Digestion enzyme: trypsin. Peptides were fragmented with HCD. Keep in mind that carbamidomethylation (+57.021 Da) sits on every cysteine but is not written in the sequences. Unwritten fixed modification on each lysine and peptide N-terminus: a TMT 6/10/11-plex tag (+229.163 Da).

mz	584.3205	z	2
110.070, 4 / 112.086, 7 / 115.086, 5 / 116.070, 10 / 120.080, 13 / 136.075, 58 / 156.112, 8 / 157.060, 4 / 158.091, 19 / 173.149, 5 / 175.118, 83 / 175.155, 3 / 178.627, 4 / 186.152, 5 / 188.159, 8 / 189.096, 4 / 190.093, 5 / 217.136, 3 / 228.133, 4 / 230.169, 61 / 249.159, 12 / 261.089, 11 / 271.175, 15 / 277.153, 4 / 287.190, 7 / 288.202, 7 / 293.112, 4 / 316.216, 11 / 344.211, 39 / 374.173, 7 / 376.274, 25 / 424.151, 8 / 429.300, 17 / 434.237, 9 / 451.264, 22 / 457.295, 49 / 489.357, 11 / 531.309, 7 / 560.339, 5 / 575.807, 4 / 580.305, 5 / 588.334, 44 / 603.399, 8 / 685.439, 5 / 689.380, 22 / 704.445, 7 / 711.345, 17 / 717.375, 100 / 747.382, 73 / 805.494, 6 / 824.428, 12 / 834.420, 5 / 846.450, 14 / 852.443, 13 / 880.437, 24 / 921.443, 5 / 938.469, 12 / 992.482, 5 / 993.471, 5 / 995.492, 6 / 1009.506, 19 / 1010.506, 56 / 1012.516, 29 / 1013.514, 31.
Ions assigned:
175.118 y1
288.202 y2
451.264 y3
580.305 y4
711.345 y5
824.428 y6
344.211 b1
457.295 b2
588.334 b3
717.375 b4
880.437 b5
158.091 y1-NH3
271.175 y2-NH3
434.237 y3-NH3
316.216 a1
429.300 a2
560.339 a3
689.380 a4
852.443 a5
575.807 precursor-NH3++
249.159 int. YL-CO
261.089 int. ME
277.153 int. YL
293.112 int. EY
374.173 int. IME
424.151 int. MEY
112.086 R-NH3 immonium
136.075 Y immonium
230.169 tag ion
Top candidate: NIMEYLR (0.99)
Chemical formula: C49[13C]4H87N12[15N]O14S; Monoisotopic mass: 1166.6321 Da; Error: -4.8 ppm; Explained intensity: 62%; Bond coverage: 6 of 6; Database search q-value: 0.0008